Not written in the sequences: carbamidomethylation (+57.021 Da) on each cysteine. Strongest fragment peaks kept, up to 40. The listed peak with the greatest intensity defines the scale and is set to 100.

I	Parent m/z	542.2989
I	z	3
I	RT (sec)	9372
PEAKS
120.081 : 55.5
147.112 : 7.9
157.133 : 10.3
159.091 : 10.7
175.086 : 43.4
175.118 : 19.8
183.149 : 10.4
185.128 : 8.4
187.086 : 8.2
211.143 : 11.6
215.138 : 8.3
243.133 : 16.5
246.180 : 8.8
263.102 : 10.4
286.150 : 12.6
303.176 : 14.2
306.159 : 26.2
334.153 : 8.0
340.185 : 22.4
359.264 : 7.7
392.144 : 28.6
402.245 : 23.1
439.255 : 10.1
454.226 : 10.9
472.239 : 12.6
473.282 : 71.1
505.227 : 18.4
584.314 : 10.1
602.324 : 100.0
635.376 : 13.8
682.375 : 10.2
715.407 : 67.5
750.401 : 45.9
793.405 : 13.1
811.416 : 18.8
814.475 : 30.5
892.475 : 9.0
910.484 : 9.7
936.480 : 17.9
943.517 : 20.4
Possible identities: {"LAGTQ[+0.9840]PLEVLEAVQR": "firm"}
Mods: deamidation on Q5
Precursor error: -5.1 ppm
Intensity explained: 64%
Source protein: Ubiquitin-like modifier-activating enzyme 1 (UBA1, P22314)
Species: Homo sapiens
Measured neutral mass: 1623.875 Da
Stretches of unproven order: L1-A2, G3-Q5, P6-L7
Ion assignments: 157.133 = a2; 175.118 = y1; 183.149 = int. PL-CO; 185.128 = b2; 211.143 = int. PL; 215.138 = int. LE-CO; 243.133 = int. LE; 286.150 = y2-NH3; 303.176 = y2; 340.185 = int. Q[+0.9840]PL; 402.245 = y3; 439.255 = int. PLEV; 454.226 = b5-H2O; 472.239 = b5; 473.282 = y4; 584.314 = y5-H2O; 602.324 = y5; 682.375 = b7; 715.407 = y6; 793.405 = b8-H2O; 811.416 = b8; 814.475 = y7; 892.475 = b9-H2O; 910.484 = b9; 943.517 = y8

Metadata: Species of origin: Homo sapiens. The sample: run type: fraction series; strain: HEK293; material: cells; dose: 250 µg peptide; fraction: 03. Peptides were produced with trypsin as the protease. Fragmentation was done with HCD.